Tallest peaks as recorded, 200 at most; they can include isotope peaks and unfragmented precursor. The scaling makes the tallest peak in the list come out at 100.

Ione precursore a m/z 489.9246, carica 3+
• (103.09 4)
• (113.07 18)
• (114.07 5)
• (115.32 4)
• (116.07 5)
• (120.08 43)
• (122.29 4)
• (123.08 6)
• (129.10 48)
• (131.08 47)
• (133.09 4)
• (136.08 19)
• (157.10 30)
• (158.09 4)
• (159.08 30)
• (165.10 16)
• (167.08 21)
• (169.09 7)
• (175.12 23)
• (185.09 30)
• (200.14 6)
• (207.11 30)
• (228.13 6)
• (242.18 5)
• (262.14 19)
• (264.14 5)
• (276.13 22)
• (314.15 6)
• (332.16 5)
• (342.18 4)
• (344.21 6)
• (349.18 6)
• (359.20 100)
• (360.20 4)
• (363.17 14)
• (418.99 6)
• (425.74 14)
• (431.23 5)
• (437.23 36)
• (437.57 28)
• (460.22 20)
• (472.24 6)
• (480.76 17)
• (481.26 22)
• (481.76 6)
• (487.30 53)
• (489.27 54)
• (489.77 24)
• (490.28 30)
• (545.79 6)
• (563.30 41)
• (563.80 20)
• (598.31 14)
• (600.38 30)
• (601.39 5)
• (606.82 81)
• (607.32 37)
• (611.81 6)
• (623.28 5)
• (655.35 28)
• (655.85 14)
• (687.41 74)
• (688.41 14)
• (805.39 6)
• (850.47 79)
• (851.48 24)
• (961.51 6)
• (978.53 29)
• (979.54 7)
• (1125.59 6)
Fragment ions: 175.12 is y1+ +R, 359.20 is y3+ +PS, 487.30 is y4+ +K, 600.38 is y5+ +I, 687.41 is y6+ +S, 344.21 is y6++, 850.47 is y7+ +Y, 425.74 is y7++, 978.53 is y8+ +Q, 1125.59 is y9+ +F, 563.30 is y9++, 606.82 is y10++ +S, 655.35 is y11++ +P, 437.23 is y11+++, 159.08 is b2+ +AS, 158.09 is y1-NH3+, 342.18 is y3-NH3+, 961.51 is y8-NH3+, 480.76 is y8-H2O++, 481.26 is y8-NH3++, 598.31 is y10-NH3++, 131.08 is a2+, 228.13 is a3+, 157.10 is internal SP-CO, 167.08 is internal SP-H2O, 185.09 is internal SP, 242.18 is internal IK, 276.13 is internal FQ, 314.15 is internal PSF-H2O, 332.16 is internal PSF, 363.17 is internal SFQ, 460.22 is internal PSFQ, 623.28 is internal PSFQY, 120.08 is imm(F), 136.08 is imm(Y), 360.20 is y3+ 13C, 437.57 is y11+++ 13C, 481.76 is y8-NH3++ 13C, 563.80 is y9++ 13C, 601.39 is y5+ 13C, 607.32 is y10++ 13C, 655.85 is y11++ 13C, 688.41 is y6+ 13C, 851.48 is y7+ 13C, 979.54 is y8+ 13C
Peptide call: ASPSFQYSIKPSR
Assignment confidence: confident
Lower-ranked matches: nothing close
PTMs: none; Molecular formula: C66H102N18O20; Calculated mass: 1466.7518 Da; Error: +0.1 ppm; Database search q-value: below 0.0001; Precursor neutral mass: 1466.752 Da

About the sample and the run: In terms of species, the sample is from Chlamydomonas reinhardtii. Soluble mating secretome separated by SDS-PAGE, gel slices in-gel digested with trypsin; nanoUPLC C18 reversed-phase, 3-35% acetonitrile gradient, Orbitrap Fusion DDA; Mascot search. Cleavage enzyme: trypsin. The peptides were measured on Orbitrap Fusion.